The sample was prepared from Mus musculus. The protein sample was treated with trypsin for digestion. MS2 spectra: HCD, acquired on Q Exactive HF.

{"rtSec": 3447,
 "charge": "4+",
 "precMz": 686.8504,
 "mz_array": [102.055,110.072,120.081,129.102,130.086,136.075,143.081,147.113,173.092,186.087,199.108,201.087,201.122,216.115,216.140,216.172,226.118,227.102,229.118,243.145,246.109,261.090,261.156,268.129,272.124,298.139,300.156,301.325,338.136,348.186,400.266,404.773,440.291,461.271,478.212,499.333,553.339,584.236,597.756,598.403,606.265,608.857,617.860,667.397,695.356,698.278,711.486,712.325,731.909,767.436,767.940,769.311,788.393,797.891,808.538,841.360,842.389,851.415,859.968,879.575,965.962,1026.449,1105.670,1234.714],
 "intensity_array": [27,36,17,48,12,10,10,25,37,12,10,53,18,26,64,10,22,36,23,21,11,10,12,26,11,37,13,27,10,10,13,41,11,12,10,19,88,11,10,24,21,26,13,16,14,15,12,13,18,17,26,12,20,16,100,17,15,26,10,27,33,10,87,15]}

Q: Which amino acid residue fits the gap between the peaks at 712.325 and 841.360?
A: Gap 129.035: glutamate (E), residue mass 129.043.

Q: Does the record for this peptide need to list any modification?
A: Nope.

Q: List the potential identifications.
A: AENKPGDENANAAEVEPEAPLVVRPK (near certain, 99%)

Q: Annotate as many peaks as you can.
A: {"102.06": "imm. E", "129.10": "y(1)-H2O", "130.09": "y(1)-NH3", "143.08": "internal AA", "147.11": "y(1)", "173.09": "a(2)", "186.09": "internal NA", "199.11": "internal EP-CO", "201.09": "b(2)", "201.12": "internal EV-CO", "227.10": "internal EP", "229.12": "internal EV", "243.15": "internal NK", "272.12": "internal AAE", "298.14": "internal PEA", "300.16": "internal AEV", "400.27": "y(3)", "404.77": "y(7) 2+", "440.29": "y(8) 2+", "478.21": "b(9) 2+", "499.33": "y(4)", "553.34": "y(10) 2+", "597.76": "b(12)-NH3 2+", "598.40": "y(5)", "606.27": "b(12) 2+", "608.86": "y(11)-H2O 2+", "617.86": "y(11) 2+", "667.40": "y(12) 2+", "711.49": "y(6)", "712.33": "b(7)", "731.91": "y(13) 2+", "767.44": "y(14) 2+", "767.94": "y(14) 2+ iso1", "808.54": "y(7)", "841.36": "b(8)", "859.97": "y(16) 2+", "879.58": "y(8)", "1026.45": "b(10)", "1105.67": "y(10)", "1234.71": "y(11)"}